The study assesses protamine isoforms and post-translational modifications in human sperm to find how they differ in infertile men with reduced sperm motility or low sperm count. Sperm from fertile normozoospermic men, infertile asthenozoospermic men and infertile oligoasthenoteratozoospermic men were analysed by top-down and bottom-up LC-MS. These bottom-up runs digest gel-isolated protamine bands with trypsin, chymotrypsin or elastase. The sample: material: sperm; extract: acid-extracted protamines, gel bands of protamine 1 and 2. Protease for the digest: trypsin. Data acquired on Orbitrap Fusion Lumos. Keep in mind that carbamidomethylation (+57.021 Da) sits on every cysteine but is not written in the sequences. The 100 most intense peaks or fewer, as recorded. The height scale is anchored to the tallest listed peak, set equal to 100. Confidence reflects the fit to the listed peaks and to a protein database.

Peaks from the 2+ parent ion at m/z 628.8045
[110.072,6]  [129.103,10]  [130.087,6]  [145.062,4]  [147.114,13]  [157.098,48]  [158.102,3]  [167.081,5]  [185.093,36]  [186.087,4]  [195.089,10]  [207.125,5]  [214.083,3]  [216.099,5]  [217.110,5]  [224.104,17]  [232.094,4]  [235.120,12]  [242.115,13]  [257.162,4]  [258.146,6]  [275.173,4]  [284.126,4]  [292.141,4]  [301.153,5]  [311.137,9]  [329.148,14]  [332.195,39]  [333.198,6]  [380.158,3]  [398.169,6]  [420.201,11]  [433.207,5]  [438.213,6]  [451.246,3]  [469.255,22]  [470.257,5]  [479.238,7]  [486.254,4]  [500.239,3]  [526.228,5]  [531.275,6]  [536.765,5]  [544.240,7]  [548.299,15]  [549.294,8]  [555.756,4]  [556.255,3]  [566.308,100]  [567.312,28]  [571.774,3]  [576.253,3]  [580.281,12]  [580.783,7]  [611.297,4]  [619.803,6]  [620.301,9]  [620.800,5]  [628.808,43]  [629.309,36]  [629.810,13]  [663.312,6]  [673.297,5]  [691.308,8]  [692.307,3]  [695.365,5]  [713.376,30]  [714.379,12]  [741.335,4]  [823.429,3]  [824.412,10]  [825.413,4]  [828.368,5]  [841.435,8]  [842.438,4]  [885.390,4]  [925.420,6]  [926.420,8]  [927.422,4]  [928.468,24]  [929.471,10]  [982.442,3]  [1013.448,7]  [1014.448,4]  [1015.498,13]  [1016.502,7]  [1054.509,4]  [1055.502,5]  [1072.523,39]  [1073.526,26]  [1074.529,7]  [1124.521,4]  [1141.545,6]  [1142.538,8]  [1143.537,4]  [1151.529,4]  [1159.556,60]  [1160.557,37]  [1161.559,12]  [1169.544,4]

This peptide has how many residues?
12 residues long.

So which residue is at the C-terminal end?
Lysine, K.

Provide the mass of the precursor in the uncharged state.
1255.594 Da, the result of (m/z minus 1.00728) times 2.

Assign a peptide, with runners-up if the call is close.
{"PSGSSQFPHGQK": 0.99}

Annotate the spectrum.
566.31 y5, 1159.56 y11, 157.10 a2, 628.81 prec(2+), 332.20 y3, 1072.52 y10, 1160.56 y11 iso1, 185.09 b2, 629.31 prec(2+) iso1, 713.38 y6, 567.31 y5 iso1, 1073.53 y10 iso1, 928.47 y8, 469.26 y4, 224.10 b3-18, 329.15 b4, 242.12 b3, 629.81 prec(2+) iso2, 1015.50 y9, 147.11 y1, 1161.56 y11 iso2, 580.28 y11(2+), 235.12 int(PH), 714.38 y6 iso1, 420.20 int(PHGQ), 929.47 y8 iso1, 824.41 y7-17, 129.10 y1-18, 195.09 int(HG), 620.30 prec-17(2+), 311.14 b4-18, 1142.54 y11-17, 841.44 y7, 691.31 b7, 580.78 y11(2+) iso1, 1016.50 y9 iso1, 544.24 b6, 1074.53 y10 iso2, 619.80 prec-18(2+), 1141.55 y11-18, 925.42 b9, 110.07 H immonium, 333.20 y3 iso1, 663.31 a7, 258.15 y2-17, 130.09 y1-17, 398.17 b5-18, 536.77 y10(2+), 526.23 b6-18, 207.13 int(PH-28), 1055.50 y10-17, 301.15 a4, 620.80 prec-17(2+) iso1, 216.10 int(SQ), 470.26 y4 iso1, 167.08 b2-18, 673.30 b7-18, 1143.54 y11-17 iso1, 275.17 y2, 145.06 int(SG), 232.09 int(SGS), 186.09 int(GQ), 257.16 y2-18, 825.41 y7-17 iso1, 555.76 b11(2+), 1054.51 y10-18, 842.44 y7 iso1, 292.14 int(PHG), 214.08 int(SGS-18), 451.25 y4-18, 571.77 y11-17(2+), 556.26 b11(2+) iso1, 982.44 b10, 158.10 a2 iso1, 692.31 b7 iso1